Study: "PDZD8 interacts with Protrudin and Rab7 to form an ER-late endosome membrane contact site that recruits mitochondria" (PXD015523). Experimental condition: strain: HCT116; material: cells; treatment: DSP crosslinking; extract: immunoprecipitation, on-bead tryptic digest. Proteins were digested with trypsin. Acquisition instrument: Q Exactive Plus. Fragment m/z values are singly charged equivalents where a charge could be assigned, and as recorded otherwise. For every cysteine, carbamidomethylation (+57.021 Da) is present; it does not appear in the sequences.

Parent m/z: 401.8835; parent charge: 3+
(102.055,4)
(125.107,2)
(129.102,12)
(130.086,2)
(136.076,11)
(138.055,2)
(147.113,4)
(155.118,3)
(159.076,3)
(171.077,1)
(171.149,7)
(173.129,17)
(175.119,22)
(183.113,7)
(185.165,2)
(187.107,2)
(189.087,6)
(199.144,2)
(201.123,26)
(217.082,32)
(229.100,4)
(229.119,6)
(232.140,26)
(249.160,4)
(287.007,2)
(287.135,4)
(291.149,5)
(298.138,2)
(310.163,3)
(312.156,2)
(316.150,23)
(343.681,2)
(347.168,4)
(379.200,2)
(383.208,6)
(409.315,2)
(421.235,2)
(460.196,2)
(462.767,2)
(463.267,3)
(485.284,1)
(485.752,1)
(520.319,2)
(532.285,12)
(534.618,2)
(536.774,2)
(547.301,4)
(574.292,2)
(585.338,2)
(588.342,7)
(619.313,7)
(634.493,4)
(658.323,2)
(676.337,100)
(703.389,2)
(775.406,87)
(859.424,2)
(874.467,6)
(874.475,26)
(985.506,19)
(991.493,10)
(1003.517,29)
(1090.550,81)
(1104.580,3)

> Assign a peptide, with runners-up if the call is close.
LSEVVGSGKDGR
Confidence: 0.99
Close rivals: -

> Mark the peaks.
102.06 [imm E] | 171.15 [int VV-CO] | 173.13 [a(2)] | 175.12 [y(1)] | 183.11 [b(2)-H2O] | 189.09 [int SE-CO] | 199.14 [int VV] | 201.12 [b(2)] | 217.08 [int SE] | 229.12 [int EV] | 232.14 [y(2)] | 298.14 [int SEV-H2O] | 310.16 [y(6) 2+] | 312.16 [b(3)-H2O] | 316.15 [int SEV] | 347.17 [y(3)] | 379.20 [y(8)-H2O 2+] | 532.29 [y(5)] | 536.77 [y(11)-H2O 2+] | 619.31 [y(6)] | 658.32 [y(7)-H2O] | 676.34 [y(7)] | 775.41 [y(8)] | 874.48 [y(9)] | 985.51 [y(10)-H2O] | 1003.52 [y(10)] | 1090.55 [y(11)]

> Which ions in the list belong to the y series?
y1, y2, y3, y5, y6, y7, y8, y9, y10 and y11.

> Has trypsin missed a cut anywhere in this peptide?
Yes, 1: after K9.

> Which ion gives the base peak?
What appears at m/z 676.337 is y(7), namely the last 7 residues (GSGKDGR), charge 1+.

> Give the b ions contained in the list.
b2.